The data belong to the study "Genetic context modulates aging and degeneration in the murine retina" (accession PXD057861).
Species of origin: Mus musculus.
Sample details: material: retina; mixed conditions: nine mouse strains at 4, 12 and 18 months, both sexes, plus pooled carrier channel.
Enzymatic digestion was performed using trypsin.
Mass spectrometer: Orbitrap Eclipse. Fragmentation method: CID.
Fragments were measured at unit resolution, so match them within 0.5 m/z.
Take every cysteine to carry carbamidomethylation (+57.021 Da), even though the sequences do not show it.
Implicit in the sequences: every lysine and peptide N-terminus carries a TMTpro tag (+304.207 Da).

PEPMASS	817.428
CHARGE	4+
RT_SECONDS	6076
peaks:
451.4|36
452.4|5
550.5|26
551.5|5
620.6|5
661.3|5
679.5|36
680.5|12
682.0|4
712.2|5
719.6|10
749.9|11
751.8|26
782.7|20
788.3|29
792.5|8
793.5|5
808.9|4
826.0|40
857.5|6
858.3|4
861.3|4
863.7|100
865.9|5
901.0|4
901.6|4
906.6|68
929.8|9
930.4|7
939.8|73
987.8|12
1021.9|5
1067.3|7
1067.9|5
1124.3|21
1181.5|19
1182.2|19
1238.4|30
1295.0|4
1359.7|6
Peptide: EGLGVNEVHYVDNQDCIDLIEVK, very high, 99%
PTMs: only the fixed ones
Calculated mass: 3265.6786 Da
Share of listed intensity explained: 41%
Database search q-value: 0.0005
Neutral mass: 3265.683 Da
Annotated peaks:
451.4: y1
452.4: y1+i
550.5: y2
551.5: y2+i
620.6: b9^2
661.3: b4
679.5: y3
680.5: y3+i
751.8: b11^2
792.5: y4
793.5: y4+i
808.9: b12^2
826.0: y11^2
865.9: b13^2
929.8: b14^2
987.8: b15^2
1181.5: b18^2
1238.4: b19^2